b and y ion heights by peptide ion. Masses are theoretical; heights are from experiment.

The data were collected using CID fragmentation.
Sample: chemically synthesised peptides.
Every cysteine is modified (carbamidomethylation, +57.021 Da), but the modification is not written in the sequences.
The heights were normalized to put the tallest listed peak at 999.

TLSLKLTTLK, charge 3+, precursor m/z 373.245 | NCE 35
	[215.139,110] <b2>
	[272.179,10] <b5(2+)>
	[288.192,10] <y5(2+)>
	[328.721,160] <b6(2+)>
	[352.239,10] <y6(2+)>
	[361.245,50] <y3>
	[408.781,10] <y7(2+)>
	[452.297,999] <y8(2+)>
	[508.839,40] <y9(2+)>

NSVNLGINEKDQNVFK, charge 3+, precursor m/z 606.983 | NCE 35
	[202.082,30] <b2>
	[301.151,60] <b3>
	[507.293,10] <y4>
	[528.278,20] <b5>
	[561.283,60] <y9(2+)>
	[585.299,30] <b6>
	[592.799,20] <b11(2+)>
	[617.825,20] <y10(2+)>
	[635.351,10] <y5>
	[646.336,320] <y11(2+)>
	[702.878,140] <y12(2+)>
	[750.378,10] <y6>
	[759.899,999] <y13(2+)>
	[809.433,749] <y14(2+)>
	[852.949,70] <y15(2+)>

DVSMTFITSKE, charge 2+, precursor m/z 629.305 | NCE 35
	[215.103,190] <b2>
	[276.155,120] <y2>
	[302.135,100] <b3>
	[363.187,200] <y3>
	[413.221,10] <y7(2+)>
	[433.175,60] <b4>
	[464.235,509] <y4>
	[522.258,140] <y9(2+)>
	[534.223,250] <b5>
	[555.779,999] <b10(2+)>
	[571.792,50] <y10(2+)>
	[577.319,380] <y5>
	[681.291,300] <b6>
	[724.388,280] <y6>
	[794.375,609] <b7>
	[825.435,350] <y7>
	[895.423,270] <b8>
	[956.476,150] <y8>
	[982.455,220] <b9>
	[1043.508,729] <y9>
	[1110.550,869] <b10>

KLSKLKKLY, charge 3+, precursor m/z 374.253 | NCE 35
	[165.113,92] <b3(2+)>
	[182.081,184] <y1>
	[242.186,23] <b2>
	[276.181,11] <y4(2+)>
	[295.165,57] <y2>
	[329.218,34] <b3>
	[349.750,34] <b6(2+)>
	[396.771,80] <y6(2+)>
	[413.797,23] <b7(2+)>
	[423.260,92] <y3>
	[440.287,838] <y7(2+)>
	[457.313,46] <b4>
	[496.829,999] <y8(2+)>
	[551.355,115] <y4>
	[570.397,23] <b5>
	[664.439,80] <y5>
	[698.492,80] <b6>
	[792.534,11] <y6>

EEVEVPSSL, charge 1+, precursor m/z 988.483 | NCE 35
	[358.161,70] <b3>
	[403.219,999] <y4>
	[487.203,140] <b4>
	[502.287,130] <y5>
	[586.272,719] <b5>
	[631.330,50] <y6>
	[683.325,30] <b6>
	[730.398,30] <y7>
	[770.357,30] <b7>
	[857.389,350] <b8>

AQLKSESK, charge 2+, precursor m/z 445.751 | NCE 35
	[147.113,208] <y1>
	[200.103,416] <b2>
	[234.145,666] <y2>
	[313.187,166] <b3>
	[346.203,83] <y6(2+)>
	[372.698,42] <b7(2+)>
	[410.232,83] <y7(2+)>
	[450.219,125] <y4>
	[578.314,416] <y5>
	[657.357,874] <b6>
	[691.398,999] <y6>
	[744.389,291] <b7>